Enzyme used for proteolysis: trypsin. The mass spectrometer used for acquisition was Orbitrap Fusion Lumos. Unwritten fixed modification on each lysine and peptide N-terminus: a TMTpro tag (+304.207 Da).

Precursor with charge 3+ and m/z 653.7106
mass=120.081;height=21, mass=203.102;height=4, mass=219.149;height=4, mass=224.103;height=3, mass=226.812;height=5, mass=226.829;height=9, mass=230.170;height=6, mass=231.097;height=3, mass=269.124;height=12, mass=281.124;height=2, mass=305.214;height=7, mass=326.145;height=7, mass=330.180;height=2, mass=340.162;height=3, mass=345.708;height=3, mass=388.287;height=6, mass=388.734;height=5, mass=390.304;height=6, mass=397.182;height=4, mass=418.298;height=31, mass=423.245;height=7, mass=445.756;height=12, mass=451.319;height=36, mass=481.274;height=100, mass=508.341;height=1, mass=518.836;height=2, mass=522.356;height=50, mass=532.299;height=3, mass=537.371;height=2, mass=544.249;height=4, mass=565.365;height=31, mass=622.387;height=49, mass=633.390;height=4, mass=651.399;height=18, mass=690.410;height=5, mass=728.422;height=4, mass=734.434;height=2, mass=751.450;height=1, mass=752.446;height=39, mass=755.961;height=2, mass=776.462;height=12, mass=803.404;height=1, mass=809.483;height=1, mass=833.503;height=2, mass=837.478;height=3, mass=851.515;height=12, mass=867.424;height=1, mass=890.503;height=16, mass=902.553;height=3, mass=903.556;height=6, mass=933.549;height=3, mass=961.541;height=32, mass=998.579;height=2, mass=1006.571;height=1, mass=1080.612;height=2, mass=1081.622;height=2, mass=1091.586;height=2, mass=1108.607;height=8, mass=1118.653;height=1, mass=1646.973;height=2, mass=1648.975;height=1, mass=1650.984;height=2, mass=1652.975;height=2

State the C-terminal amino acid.
K, lysine.

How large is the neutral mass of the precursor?
1958.110 Da, obtained as 3 × (m/z − 1.00728).

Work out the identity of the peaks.
451.319 -> y1 | 522.356 -> y2 | 651.399 -> y3 | 752.446 -> y4 | 851.515 -> y5 | 998.579 -> y6 | 418.298 -> b1 | 565.365 -> b2 | 622.387 -> b3 | 776.462 -> b5 | 890.503 -> b6 | 961.541 -> b7 | 1108.607 -> b8 | 633.390 -> y3-H2O | 734.434 -> y4-H2O | 833.503 -> y5-H2O | 1091.586 -> b8-NH3 | 390.304 -> a1 | 537.371 -> a2 | 933.549 -> a7 | 1080.612 -> a8 | 203.102 -> internal TE-CO | 231.097 -> internal TE | 269.124 -> internal PGN | 326.145 -> internal GPGN | 340.162 -> internal PGNA | 120.081 -> imm F | 305.214 -> cleaved tag | 1081.622 -> a8 13C

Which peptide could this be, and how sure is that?
IFGPGNAFVTEAK
ID confidence: confident

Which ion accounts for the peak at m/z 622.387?
m/z 622.387 corresponds to b3, i.e. the first 3 residues (IFG), charge 1+.

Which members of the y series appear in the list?
y1, y2, y3, y4, y5 and y6.

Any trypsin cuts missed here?
No missed sites.